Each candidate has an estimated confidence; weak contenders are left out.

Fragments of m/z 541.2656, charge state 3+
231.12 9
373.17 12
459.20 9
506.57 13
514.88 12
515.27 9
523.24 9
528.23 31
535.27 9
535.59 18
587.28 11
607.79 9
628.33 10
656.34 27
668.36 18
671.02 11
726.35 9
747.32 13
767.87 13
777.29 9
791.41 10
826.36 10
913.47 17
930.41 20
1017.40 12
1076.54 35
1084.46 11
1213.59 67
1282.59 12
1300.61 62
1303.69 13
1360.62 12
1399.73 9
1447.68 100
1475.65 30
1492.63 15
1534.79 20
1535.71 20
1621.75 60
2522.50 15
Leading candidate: SSFSHYSGLKHEDK
Probability correct: 90%
Alternatives: none close
Modifications: none
Elemental formula: C71H104N20O24
Calculated monoisotopic mass: 1620.7532 Da
Mass error: +13.4 ppm
Matched intensity: 61%
Bonds covered: 10 of 13
Organism: Homo sapiens
Residues whose order the peaks leave open: S7-L9, H11-E12
Assignments: 373.17 y(3)-H2O, 528.23 y(4), 535.59 p-NH3^3+, 656.34 y(5), 767.87 y(13)^2+, 913.47 y(8), 1076.54 y(9), 1213.59 y(10), 1282.59 y(11)-H2O, 1300.61 y(11), 1360.62 b(12), 1447.68 y(12), 1475.65 b(13), 1621.75 p

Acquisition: The sample was prepared from Homo sapiens. The study examines protein persulfidation and total proteome changes in esophageal epithelium across healthy squamous, reflux-exposed (GERD) and metaplastic (Barrett's esophagus) tissue from patients. Experimental models altering hydrogen sulfide levels are also used. The digesting enzyme was trypsin. Analysis was carried out on timsTOF Pro 2.